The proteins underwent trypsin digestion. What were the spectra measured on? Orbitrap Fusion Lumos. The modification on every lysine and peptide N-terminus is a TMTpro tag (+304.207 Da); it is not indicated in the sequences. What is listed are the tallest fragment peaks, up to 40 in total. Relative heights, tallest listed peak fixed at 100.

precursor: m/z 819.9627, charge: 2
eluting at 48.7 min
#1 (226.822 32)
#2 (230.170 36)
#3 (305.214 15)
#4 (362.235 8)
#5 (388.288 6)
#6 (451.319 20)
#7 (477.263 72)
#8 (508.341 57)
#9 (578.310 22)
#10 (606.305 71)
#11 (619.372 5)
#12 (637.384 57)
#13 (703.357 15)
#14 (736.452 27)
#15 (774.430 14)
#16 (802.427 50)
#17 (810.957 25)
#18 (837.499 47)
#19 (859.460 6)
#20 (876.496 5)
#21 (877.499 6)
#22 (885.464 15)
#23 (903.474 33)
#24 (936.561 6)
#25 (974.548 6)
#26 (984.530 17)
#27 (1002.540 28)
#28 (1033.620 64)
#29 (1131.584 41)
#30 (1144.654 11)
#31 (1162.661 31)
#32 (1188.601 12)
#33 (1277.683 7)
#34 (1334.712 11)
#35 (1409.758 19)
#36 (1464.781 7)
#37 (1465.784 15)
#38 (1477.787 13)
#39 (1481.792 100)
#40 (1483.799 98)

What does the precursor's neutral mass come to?
By the relation M = (m/z − 1.00728) × 2, M is 1637.911 Da.

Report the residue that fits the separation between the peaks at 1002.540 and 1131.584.
The gap amounts to 129.044; the matching residue is glutamate (E) at residue mass 129.043.

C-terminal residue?
Lysine, K.

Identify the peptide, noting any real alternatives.
GDEPVTVEGK
How sure: secure

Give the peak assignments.
451.319 is y(1); 508.341 is y(2); 637.384 is y(3); 736.452 is y(4); 837.499 is y(5); 936.561 is y(6); 1033.620 is y(7); 1162.661 is y(8); 1277.683 is y(9); 362.235 is b(1); 477.263 is b(2); 606.305 is b(3); 703.357 is b(4); 802.427 is b(5); 903.474 is b(6); 1002.540 is b(7); 1131.584 is b(8); 1188.601 is b(9); 619.372 is y(3)-H2O; 1144.654 is y(8)-H2O; 885.464 is b(6)-H2O; 984.530 is b(7)-H2O; 578.310 is a(3); 774.430 is a(5); 974.548 is a(7); 810.957 is p-H2O++; 305.214 is whole tag

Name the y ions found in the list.
y1, y2, y3, y4, y5, y6, y7, y8 and y9.

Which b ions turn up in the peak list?
b1, b2, b3, b4, b5, b6, b7, b8 and b9.

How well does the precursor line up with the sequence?
A theoretical m/z of 819.9633 puts the error at -0.8 ppm.

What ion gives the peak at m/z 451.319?
m/z 451.319 corresponds to y(1), i.e. the last residue (K), charge 1+.